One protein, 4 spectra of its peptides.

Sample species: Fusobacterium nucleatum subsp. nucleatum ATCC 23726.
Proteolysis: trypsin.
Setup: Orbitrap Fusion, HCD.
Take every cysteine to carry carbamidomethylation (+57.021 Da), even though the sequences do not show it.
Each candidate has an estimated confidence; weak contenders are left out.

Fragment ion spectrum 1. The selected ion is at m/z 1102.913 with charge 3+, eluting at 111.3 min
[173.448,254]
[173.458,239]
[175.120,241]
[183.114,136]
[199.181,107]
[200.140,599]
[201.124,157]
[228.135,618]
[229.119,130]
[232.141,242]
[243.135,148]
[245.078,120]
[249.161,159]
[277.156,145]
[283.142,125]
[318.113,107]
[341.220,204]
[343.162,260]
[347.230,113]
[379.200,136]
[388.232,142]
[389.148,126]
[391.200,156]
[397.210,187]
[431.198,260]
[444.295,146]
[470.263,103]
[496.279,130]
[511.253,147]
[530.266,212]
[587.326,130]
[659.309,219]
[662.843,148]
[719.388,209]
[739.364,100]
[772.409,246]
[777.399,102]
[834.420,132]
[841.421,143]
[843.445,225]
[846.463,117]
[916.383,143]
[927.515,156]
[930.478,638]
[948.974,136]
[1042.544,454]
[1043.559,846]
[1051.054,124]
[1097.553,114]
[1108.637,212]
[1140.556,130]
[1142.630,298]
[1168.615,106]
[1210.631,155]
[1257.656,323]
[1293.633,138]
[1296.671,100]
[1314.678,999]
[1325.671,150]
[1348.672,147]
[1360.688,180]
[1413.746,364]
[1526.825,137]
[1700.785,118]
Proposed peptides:
1) NILEETKVDPANIDEVIVGN(+0.98)VLSAGQAQGVGR: near certain
Fragment ions: 175.120 y1 | 232.141 y2 | 388.232 y4 | 587.326 y6 | 772.409 y8 | 843.445 y9 | 930.478 y10 | 1043.559 y11 | 1142.630 y12 | 1257.656 y13 | 1314.678 y14 | 1413.746 y15 | 1526.825 y16 | 228.135 b2 | 341.220 b3 | 470.263 b4 | 927.515 b8 | 1042.544 b9 | 1210.631 b11 | 662.843 b12++ | 719.388 b13++ | 841.421 b15++ | 1296.671 b25++ | 200.140 a2 | 183.114 internal LS-H2O | 201.124 internal LS | 229.119 internal ID | 243.135 internal LE | 245.078 internal DE | 283.142 internal PAN | 343.162 internal NID | 511.253 internal PANID

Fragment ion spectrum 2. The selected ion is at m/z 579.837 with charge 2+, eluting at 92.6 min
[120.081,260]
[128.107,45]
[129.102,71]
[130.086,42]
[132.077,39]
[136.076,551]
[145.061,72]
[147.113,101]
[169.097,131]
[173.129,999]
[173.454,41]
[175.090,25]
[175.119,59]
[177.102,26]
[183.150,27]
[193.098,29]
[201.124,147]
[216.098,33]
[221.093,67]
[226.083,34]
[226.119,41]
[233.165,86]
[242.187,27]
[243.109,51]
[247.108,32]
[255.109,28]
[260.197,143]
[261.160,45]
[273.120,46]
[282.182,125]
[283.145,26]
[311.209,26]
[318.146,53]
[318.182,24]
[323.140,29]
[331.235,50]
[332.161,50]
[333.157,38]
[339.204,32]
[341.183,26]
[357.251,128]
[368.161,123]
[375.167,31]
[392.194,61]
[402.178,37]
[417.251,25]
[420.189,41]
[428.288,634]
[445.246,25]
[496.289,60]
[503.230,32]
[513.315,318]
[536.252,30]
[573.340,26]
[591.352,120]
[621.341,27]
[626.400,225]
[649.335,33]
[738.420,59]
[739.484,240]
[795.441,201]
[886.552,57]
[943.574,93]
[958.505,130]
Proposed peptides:
1) SGAGFILPGAIR: near certain
Fragment ions: 175.119 y1 | 513.315 y5 | 626.400 y6 | 739.484 y7 | 886.552 y8 | 943.574 y9 | 145.061 b2 | 216.098 b3 | 273.120 b4 | 420.189 b5 | 496.289 y5-NH3 | 255.109 b4-H2O | 402.178 b5-H2O | 392.194 a5 | 226.119 internal PGA | 318.182 internal GFI | 333.157 internal GAGF | 339.204 internal LPGA | 120.081 Imm-F

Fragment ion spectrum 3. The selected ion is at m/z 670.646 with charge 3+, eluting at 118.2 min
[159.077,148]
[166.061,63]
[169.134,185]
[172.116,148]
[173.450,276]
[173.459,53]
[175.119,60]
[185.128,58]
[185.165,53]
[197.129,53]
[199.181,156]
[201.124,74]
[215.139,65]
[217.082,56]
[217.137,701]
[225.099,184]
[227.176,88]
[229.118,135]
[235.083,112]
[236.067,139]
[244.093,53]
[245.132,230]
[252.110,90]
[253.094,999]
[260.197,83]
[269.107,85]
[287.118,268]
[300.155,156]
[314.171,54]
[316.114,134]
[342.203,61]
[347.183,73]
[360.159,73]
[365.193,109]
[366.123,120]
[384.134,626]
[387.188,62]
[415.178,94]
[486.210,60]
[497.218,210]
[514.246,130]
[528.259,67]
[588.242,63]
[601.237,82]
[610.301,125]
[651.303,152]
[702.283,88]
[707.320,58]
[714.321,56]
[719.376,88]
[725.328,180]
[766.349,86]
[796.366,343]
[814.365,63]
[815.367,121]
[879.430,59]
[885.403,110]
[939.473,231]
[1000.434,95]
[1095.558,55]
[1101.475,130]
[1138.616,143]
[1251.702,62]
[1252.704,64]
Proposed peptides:
1) DHMILDALTDAYHNIHM: near certain
Fragment ions: 287.118 y2 | 514.246 y4 | 651.303 y5 | 814.365 y6 | 885.403 y7 | 1000.434 y8 | 1101.475 y9 | 879.430 y15++ | 253.094 b2 | 384.134 b3 | 497.218 b4 | 610.301 b5 | 725.328 b6 | 796.366 b7 | 269.107 y2-H2O | 235.083 b2-H2O | 366.123 b3-H2O | 707.320 b6-H2O | 225.099 a2 | 185.128 internal AL | 197.129 internal LT-H2O | 199.181 internal IL-CO | 201.124 internal LD-CO | 215.139 internal LT | 217.082 internal TD | 217.137 internal MI-CO | 227.176 internal IL | 229.118 internal LD | 245.132 internal MI | 252.110 internal HN | 300.155 internal LDA | 342.203 internal ILD | 365.193 internal HNI | 486.210 internal AYHN | 528.259 internal YHNI

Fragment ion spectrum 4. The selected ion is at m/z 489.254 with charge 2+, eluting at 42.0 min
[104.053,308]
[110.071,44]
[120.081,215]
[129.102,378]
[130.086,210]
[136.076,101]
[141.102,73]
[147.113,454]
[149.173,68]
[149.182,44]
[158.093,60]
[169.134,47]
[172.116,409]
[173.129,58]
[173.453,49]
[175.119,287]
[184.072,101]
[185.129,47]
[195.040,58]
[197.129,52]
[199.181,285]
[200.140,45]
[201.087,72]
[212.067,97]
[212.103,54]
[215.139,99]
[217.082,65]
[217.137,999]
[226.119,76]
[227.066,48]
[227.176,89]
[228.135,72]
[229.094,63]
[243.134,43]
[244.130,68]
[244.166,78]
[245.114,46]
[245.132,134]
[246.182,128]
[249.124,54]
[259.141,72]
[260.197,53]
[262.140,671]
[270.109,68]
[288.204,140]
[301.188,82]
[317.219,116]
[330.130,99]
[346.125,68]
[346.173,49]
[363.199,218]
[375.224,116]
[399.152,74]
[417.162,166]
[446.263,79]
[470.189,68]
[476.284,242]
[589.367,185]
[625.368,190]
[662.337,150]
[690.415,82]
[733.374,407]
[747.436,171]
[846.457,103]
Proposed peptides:
1) MLASEEAVK: near certain
Fragment ions: 147.113 y1 | 246.182 y2 | 317.219 y3 | 446.263 y4 | 662.337 y6 | 733.374 y7 | 846.457 y8 | 245.132 b2 | 129.102 y1-H2O | 130.086 y1-NH3 | 217.137 a2 | 330.130 internal EEA | 346.125 internal SEE | 417.162 internal ASEE | 104.053 Imm-M

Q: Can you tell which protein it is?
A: Acetyl-CoA C-acetyltransferase (atoB, D5RE94).

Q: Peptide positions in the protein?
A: NILEETKVDPANIDEVIVGNVLSAGQAQGVGR (36-67), SGAGFILPGAIR (119-130), DHMILDALTDAYHNIHM (142-158), MLASEEAVK (258-266).

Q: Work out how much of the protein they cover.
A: The peptides include 70 of the 402 residues of the protein (17%).